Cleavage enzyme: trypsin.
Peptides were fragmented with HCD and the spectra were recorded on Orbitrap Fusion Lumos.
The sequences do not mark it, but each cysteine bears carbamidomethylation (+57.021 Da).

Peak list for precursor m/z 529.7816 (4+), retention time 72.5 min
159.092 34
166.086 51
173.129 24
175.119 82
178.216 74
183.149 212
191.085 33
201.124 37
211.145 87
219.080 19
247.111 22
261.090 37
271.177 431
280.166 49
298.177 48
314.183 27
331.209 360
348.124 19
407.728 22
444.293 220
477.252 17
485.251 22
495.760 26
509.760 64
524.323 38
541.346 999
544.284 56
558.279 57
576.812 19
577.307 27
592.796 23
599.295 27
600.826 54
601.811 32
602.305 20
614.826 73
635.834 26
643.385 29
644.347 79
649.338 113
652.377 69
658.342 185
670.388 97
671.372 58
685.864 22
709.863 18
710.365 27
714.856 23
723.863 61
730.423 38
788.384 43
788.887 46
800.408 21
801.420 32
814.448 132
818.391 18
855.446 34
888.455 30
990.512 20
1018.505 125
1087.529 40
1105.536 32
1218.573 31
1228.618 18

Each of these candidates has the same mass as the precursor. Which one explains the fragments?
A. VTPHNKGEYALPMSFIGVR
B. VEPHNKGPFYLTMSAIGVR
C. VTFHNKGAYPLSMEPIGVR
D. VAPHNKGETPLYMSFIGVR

C, that is, VTFHNKGAYPLSMEPIGVR. Matched b and y fragment ions: 6 for A, 4 for B, 19 for C and 5 for D.

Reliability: very high
Peak labels:
  173.129 a_2
  175.119 y_1
  183.149 internal PL-CO
  191.085 internal SM-CO
  201.124 b_2
  211.145 internal PL
  219.080 internal SM
  261.090 internal ME
  271.177 y_5²⁺
  280.166 internal PLS-H2O
  298.177 internal PLS
  314.183 y_3-NH3
  331.209 y_3
  348.124 internal SME
  444.293 y_4
  485.251 b_4
  509.760 b_9²⁺
  524.323 y_5-NH3
  541.346 y_5
  558.279 b_10²⁺
  599.295 b_5
  614.826 b_11²⁺
  649.338 b_12-H2O²⁺
  652.377 y_6-H2O
  658.342 b_12²⁺
  670.388 y_6
  710.365 b_6-NH3
  714.856 b_13-H2O²⁺
  723.863 b_13²⁺
  788.384 b_14²⁺
  788.887 b_14²⁺+i
  801.420 y_7
  855.446 b_8
  888.455 y_8
  990.512 a_9
  1018.505 b_9